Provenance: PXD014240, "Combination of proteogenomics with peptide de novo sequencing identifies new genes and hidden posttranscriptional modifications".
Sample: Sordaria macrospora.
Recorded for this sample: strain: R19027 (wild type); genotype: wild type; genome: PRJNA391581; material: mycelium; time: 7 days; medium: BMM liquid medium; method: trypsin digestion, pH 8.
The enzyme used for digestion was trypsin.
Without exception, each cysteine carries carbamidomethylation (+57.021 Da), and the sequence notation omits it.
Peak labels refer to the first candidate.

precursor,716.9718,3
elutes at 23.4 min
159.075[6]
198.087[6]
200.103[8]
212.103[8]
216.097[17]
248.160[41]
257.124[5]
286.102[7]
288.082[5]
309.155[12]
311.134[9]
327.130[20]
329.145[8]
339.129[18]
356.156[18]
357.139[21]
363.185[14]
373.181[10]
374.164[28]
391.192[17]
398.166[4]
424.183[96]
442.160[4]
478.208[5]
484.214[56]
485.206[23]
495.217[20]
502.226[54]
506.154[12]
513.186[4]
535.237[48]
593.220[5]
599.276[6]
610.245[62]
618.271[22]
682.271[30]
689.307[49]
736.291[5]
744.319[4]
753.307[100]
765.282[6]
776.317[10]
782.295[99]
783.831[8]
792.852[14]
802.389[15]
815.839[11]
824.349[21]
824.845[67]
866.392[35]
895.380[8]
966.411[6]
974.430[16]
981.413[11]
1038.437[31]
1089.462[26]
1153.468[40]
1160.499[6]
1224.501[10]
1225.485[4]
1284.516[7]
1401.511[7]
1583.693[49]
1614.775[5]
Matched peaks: 753.31 = y7, 424.18 = internal-PPND, 610.25 = internal-PPNDAD, 484.21 = b5-H2O, 502.23 = b5, 689.31 = y7-CH4SO, 535.24 = y5, 248.16 = y2, 1153.47 = y11, 866.39 = y8, 1038.44 = y10, 682.27 = y6, 374.16 = b4, 1089.46 = y11-CH4SO, 485.21 = b5-NH3, 618.27 = y6-CH4SO, 357.14 = b4-NH3, 824.35 = y16^2+, 327.13 = internal-PND, 495.22 = internal-PPNDA, 356.16 = b4-H2O, 216.10 = b2, 802.39 = y8-CH4SO, 363.19 = y3, 309.16 = internal-PPN, 815.84 = y16-NH3^2+, 981.41 = y9, 1224.50 = y12, 212.10 = internal-PN, 200.10 = internal-AQ, 286.10 = b3-NH3, 159.08 = internal-SA, 599.28 = b6, 1160.50 = y12-CH4SO, 198.09 = b2-H2O, 478.21 = y4, 288.08 = internal-DGD, 736.29 = y7-NH3, 398.17 = internal-PNDA
Leading candidate: QSSAQPPNDADGDIAM[+15.9949]GDDTK
How sure: very high
PTMs: oxidation on M16 | Chemical formula: C84H133N25O39S | Monoisotopic mass: 2147.8913 Da | Mass error: +1.0 ppm | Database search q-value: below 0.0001 | Precursor neutral mass: 2147.894 Da